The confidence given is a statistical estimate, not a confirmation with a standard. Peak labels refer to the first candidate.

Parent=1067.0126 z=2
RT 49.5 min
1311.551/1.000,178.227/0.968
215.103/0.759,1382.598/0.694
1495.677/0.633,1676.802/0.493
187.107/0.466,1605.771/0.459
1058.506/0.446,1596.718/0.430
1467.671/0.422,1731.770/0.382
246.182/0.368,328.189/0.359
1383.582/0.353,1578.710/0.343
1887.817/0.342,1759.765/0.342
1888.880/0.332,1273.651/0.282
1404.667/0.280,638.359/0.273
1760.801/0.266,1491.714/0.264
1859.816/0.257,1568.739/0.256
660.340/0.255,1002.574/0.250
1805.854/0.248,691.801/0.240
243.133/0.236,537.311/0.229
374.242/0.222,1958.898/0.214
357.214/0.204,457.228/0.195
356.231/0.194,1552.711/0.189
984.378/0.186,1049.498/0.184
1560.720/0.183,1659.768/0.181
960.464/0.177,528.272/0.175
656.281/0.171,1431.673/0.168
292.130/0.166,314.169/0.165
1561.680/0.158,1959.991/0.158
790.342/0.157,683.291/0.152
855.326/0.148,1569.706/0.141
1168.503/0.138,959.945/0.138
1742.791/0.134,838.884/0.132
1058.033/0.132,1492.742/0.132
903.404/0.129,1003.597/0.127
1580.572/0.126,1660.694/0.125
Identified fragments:
* 246.182 = y2
* 374.242 = y3
* 537.311 = y4
* 638.359 = y5
* 1273.651 = y11
* 1404.667 = y12
* 1491.714 = y13
* 1605.771 = y14
* 1676.802 = y15
* 838.884 = y15^2
* 1805.854 = y16
* 903.404 = y16^2
* 959.945 = y17^2
* 215.103 = b2
* 328.189 = b3
* 457.228 = b4
* 528.272 = b5
* 1311.551 = b12
* 1382.598 = b13
* 1495.677 = b14
* 1596.718 = b15
* 1759.765 = b16
* 1887.817 = b17
* 356.231 = y3-H2O
* 357.214 = y3-NH3
* 1659.768 = y15-NH3
* 1578.710 = b15-H2O
* 187.107 = a2
* 1568.739 = a15
* 1058.506 = prec-NH3^2
* 243.133 = LE internal
* 292.130 = YQ internal
Putative peptide: DVLEANSMNSIDAITYQVK plus a sodium ion in place of a proton (+21.982 Da), site not determined [0.90]
Neutral mass: 2132.011 Da

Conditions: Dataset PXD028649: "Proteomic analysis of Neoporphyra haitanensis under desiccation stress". This sample is of Pyropia haitanensis origin. Conditions of this sample: material: thalli; treatment: desiccation to 5% relative water content. Digestion of the proteins employed trypsin. Acquisition details: instrument Orbitrap Fusion Lumos, fragmentation HCD.